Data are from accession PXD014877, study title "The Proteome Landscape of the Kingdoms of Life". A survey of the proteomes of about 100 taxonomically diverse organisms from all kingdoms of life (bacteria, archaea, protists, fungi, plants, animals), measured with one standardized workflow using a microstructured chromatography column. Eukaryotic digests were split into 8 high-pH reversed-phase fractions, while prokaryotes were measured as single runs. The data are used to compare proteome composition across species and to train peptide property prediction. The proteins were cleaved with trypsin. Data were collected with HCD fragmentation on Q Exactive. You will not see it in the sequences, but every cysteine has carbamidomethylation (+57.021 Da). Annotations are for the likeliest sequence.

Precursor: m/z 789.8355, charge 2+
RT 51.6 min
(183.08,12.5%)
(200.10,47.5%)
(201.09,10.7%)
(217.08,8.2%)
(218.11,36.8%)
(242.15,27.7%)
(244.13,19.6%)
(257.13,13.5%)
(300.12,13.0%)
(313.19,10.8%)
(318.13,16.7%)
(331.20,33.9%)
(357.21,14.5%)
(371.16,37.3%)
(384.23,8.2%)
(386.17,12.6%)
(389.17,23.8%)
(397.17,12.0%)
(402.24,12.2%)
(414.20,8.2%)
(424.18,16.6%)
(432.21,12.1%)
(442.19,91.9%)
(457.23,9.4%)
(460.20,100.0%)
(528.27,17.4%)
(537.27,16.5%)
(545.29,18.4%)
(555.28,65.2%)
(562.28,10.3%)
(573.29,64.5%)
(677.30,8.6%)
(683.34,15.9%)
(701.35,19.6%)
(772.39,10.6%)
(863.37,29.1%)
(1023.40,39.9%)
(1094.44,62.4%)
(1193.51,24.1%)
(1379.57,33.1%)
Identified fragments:
- y4, 562.28
- y5, 677.30
- y7, 863.37
- y8, 1023.40
- y9, 1094.44
- y10, 1193.51
- y12, 1379.57
- b2, 200.10
- b3, 257.13
- b4, 386.17
- b2-NH3, 183.08
- int. QGEV, 414.20
Assignment: AQGEVACGEDCLNR
Confidence: 0.99
Formula: C60H99N21O25S2
Theoretical neutral mass: 1577.6562 Da
Explained intensity: 29%
Bond coverage: 8 of 13
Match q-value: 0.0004